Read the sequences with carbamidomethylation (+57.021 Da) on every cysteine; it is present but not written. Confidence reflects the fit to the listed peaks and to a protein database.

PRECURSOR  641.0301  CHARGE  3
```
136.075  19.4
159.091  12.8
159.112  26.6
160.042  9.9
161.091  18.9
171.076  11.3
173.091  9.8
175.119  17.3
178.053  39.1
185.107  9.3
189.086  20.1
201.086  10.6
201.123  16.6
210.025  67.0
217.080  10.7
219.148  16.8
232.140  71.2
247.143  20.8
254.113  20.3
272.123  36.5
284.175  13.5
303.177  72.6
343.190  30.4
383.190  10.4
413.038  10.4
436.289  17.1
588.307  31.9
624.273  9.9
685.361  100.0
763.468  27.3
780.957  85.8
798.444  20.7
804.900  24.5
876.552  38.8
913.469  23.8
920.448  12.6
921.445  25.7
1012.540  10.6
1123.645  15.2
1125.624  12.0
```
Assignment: TSTAPPLKLVDLPGLDQR
Match probability: 99%
Also possible: none
Calculated mass: 1920.0680 Da
Error: +0.2 ppm
Matched intensity: 49%
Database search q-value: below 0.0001
Observed mass: 1920.068 Da
Peak identities:
```
136.075  19.4 <?>
159.091  12.8 <?>
159.112  26.6 <?>
160.042  9.9 <?>
161.091  18.9 <a(2)>
171.076  11.3 <b(2)-H2O>
173.091  9.8 <int(TA)>
175.119  17.3 <y(1)>
178.053  39.1 <?>
185.107  9.3 <?>
189.086  20.1 <b(2)>
201.086  10.6 <?>
201.123  16.6 <?>
210.025  67.0 <?>
217.080  10.7 <?>
219.148  16.8 <?>
232.140  71.2 <?>
247.143  20.8 <?>
254.113  20.3 <?>
272.123  36.5 <b(3)-H2O>
284.175  13.5 <?>
303.177  72.6 <y(2)>
343.190  30.4 <?>
383.190  10.4 <int(DLPG)>
413.038  10.4 <?>
436.289  17.1 <int(PPLK)>
588.307  31.9 <y(5)>
624.273  9.9 <?>
685.361  100.0 <y(6)>
763.468  27.3 <?>
780.957  85.8 <y(14) 2+>
798.444  20.7 <y(7)>
804.900  24.5 <?>
876.552  38.8 <?>
913.469  23.8 <y(8)>
920.448  12.6 <?>
921.445  25.7 <?>
1012.540  10.6 <y(9)>
1123.645  15.2 <b(11)>
1125.624  12.0 <y(10)>
```

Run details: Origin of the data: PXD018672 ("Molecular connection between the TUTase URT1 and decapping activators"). Sample from Arabidopsis thaliana. The protein sample was treated with trypsin for digestion.